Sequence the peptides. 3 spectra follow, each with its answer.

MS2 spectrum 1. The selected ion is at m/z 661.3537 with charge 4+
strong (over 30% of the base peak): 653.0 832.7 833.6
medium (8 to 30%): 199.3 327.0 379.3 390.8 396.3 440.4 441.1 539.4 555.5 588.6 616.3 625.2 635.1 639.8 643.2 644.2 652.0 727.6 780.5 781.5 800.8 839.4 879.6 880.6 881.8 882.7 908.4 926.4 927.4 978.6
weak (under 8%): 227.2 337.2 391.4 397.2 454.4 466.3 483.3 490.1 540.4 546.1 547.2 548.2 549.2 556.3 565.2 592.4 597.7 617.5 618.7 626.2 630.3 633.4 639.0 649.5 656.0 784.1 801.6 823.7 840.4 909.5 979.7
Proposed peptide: RLPGDIQVVPIGVGPHANM[+15.9949]QELER as its M+1 isotope
Certainty: 85%
Not ruled out: none in contention
Monoisotopic mass: 2640.3806 Da
Interpreted peaks: 327.0 b6^2, 390.8 b7^2, 396.3 a4, 440.4 b8^2, 539.4 b5, 540.4 b5 iso1, 555.5 y15^3, 588.6 y16^3, 649.5 y11^2, 727.6 y13^2, 780.5 b7, 781.5 b7 iso1, 784.1 y14^2, 832.7 y15^2, 879.6 b8, 880.6 b8 iso1, 978.6 b9, 979.7 b9 iso1

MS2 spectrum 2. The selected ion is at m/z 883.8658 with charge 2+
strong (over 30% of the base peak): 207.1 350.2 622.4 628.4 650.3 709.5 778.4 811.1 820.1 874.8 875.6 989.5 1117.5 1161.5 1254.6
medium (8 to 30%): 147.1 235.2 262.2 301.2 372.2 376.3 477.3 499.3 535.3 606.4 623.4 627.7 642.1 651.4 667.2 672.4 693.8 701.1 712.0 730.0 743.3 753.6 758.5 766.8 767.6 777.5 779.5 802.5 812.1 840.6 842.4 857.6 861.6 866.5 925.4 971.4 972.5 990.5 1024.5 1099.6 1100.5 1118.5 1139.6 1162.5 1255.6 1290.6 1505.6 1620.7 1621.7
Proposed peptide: SFDYHQFVDETNDK with a sodium ion in place of a proton (+21.982 Da); the site is not settled
Certainty: 90%
Not ruled out: none in contention
Interpreted peaks: 147.1 y1, 207.1 a2, 235.2 b2, 262.2 y2, 350.2 b3, 376.3 y3, 477.3 y4, 606.4 y5, 622.4 a5, 650.3 b5, 651.4 b5 iso1, 709.5 y11^2, 743.3 y6, 753.6 b12^2, 778.4 b6, 779.5 b6 iso1, 811.1 b13^2, 840.6 y13^2, 842.4 y7, 874.8 precursor-H2O^2, 925.4 b7, 971.4 y8-H2O, 972.5 y8-NH3, 989.5 y8, 990.5 y8 iso1, 1024.5 b8, 1099.6 y9-H2O, 1100.5 y9-NH3, 1117.5 y9, 1118.5 y9 iso1, 1161.5 b9, 1162.5 b9 iso1, 1254.6 y10, 1255.6 y10 iso1, 1290.6 b10, 1505.6 b12, 1620.7 b13, 1621.7 b13 iso1

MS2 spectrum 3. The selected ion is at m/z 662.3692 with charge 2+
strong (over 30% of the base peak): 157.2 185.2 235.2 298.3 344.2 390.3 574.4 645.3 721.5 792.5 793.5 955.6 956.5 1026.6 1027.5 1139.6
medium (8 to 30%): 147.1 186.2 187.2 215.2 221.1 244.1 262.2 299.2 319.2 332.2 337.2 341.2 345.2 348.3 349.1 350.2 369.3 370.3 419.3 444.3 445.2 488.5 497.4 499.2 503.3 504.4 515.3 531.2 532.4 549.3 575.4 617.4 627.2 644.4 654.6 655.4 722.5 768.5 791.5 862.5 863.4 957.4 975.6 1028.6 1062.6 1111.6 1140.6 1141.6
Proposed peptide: ALLAYAFALAGN[+0.9840]K
Certainty: 99%
Not ruled out: none in contention
Monoisotopic mass: 1322.7234 Da; Mass error: +0.3 ppm
Interpreted peaks: 147.1 y1, 157.2 a2, 185.2 b2, 244.1 y2-H2O, 262.2 y2, 298.3 b3, 319.2 y3, 341.2 a4, 369.3 b4, 390.3 y4, 503.3 y5, 532.4 b5, 574.4 y6, 575.4 y6 iso1, 721.5 y7, 722.5 y7 iso1, 792.5 y8, 793.5 y8 iso1, 955.6 y9, 956.5 y9 iso1, 1026.6 y10, 1027.5 y10 iso1, 1062.6 b11, 1139.6 y11, 1140.6 y11 iso1

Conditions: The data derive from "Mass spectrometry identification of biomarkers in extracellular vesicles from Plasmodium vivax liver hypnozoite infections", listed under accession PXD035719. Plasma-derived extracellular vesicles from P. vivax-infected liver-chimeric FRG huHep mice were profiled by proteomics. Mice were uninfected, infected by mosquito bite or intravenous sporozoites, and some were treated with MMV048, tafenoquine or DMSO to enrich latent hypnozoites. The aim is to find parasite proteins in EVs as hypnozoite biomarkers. The sample: material: plasma extracellular vesicles. The protease used was trypsin. MS instrument: Orbitrap Fusion Lumos | fragmentation: HCD. Fragment tolerance: 0.5 m/z.